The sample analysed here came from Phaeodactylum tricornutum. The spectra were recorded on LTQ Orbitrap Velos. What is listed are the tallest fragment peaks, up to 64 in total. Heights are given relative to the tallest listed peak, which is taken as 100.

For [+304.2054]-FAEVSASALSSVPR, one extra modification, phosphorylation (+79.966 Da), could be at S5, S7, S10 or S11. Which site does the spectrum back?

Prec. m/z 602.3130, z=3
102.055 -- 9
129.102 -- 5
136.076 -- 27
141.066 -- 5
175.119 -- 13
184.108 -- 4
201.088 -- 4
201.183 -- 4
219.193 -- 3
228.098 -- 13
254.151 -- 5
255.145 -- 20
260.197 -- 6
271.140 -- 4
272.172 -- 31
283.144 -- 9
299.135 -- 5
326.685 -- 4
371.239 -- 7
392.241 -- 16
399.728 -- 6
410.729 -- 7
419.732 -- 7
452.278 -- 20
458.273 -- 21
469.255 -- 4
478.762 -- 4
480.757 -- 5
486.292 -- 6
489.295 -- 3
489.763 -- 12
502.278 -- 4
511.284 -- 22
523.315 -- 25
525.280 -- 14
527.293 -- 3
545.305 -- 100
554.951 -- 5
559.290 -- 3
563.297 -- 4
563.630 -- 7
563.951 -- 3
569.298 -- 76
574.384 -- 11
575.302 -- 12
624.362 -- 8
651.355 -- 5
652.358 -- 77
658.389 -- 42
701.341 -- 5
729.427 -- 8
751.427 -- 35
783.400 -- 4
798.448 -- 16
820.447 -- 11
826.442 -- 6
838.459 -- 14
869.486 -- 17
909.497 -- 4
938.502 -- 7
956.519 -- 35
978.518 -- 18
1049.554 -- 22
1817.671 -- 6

The evidence from b5 at 838.459 and b6 at 909.497 fits S7 and not S5. The assignment to S7 agrees with y5 at 545.305, y6 at 658.389 and y7 at 729.427, while the assignment to S10 does not. y4 at 458.273, y5 at 545.305 and y6 at 658.389 can be matched with the modification on S7, but not with it on S11. With the modification at S7, the peptide reads [+304.2054]-FAEVSAS[+79.9663]ALSSVPR.

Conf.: very high, 99%
Fragment assignments: 175.119 (y1) | 272.172 (y2) | 371.239 (y3) | 458.273 (y4) | 545.305 (y5) | 658.389 (y6) | 729.427 (y7) | 452.278 (b1) | 523.315 (b2) | 652.358 (b3) | 751.427 (b4) | 838.459 (b5) | 909.497 (b6) | 255.145 (y2-NH3) | 527.293 (y5-H2O) | 798.448 (y8-H3PO4) | 399.728 (y8-H3PO4²⁺) | 869.486 (y9-H3PO4) | 956.519 (y10-H3PO4) | 478.762 (y10-H3PO4²⁺) | 820.447 (b5-H2O) | 978.518 (b7-H3PO4) | 1049.554 (b8-H3PO4) | 624.362 (a3) | 201.088 (internal AE) | 102.055 (imm E)